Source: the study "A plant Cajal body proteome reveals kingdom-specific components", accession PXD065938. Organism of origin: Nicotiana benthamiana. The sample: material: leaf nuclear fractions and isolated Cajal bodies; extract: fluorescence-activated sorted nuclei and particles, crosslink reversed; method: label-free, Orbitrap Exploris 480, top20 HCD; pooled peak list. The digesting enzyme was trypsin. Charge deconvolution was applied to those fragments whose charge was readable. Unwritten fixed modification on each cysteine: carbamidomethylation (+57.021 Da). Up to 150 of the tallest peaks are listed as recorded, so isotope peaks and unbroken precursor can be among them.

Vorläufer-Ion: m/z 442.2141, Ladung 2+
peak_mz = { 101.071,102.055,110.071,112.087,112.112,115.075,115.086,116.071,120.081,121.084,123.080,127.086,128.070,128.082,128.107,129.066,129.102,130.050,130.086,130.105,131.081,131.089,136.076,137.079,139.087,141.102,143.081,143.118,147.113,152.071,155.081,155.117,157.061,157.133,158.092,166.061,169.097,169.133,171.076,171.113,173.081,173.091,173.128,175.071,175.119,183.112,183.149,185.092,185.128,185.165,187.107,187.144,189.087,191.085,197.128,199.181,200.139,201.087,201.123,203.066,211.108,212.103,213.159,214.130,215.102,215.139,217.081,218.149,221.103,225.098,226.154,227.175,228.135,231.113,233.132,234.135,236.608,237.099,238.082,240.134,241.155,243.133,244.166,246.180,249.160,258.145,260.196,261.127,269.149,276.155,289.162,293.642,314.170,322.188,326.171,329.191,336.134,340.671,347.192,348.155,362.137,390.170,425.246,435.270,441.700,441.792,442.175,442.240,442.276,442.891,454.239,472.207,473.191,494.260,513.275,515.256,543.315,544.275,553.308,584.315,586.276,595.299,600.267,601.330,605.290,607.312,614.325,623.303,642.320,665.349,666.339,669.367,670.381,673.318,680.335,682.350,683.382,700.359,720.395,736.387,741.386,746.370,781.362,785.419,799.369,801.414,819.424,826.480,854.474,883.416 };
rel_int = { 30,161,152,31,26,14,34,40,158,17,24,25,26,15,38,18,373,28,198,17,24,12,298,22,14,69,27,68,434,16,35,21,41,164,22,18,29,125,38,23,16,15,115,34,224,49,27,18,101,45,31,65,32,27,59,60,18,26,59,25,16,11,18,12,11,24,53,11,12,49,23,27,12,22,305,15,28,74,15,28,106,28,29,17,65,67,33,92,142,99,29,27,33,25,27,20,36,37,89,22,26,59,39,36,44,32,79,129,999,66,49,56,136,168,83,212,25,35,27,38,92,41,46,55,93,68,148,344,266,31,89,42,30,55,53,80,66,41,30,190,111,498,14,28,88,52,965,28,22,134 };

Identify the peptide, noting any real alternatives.
M(+15.99)LEFAEK
How sure: very high

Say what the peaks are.
102.055: E immonium
120.081: F immonium
121.084: F immonium isotope
129.102: y1-H2O
130.086: y1-NH3
130.105: y1-H2O isotope
131.089: y1-NH3 isotope
147.113: y1
197.128: b2-CH4SO
233.132: a2
234.135: a2 isotope
258.145: y2-H2O
261.127: b2
276.155: y2
326.171: b3-CH4SO
347.192: y3
348.155: EFA internal
390.170: b3
494.260: y4
544.275: b5-CH4SO
605.290: y5-H2O
623.303: y5
673.318: b6-CH4SO
736.387: y6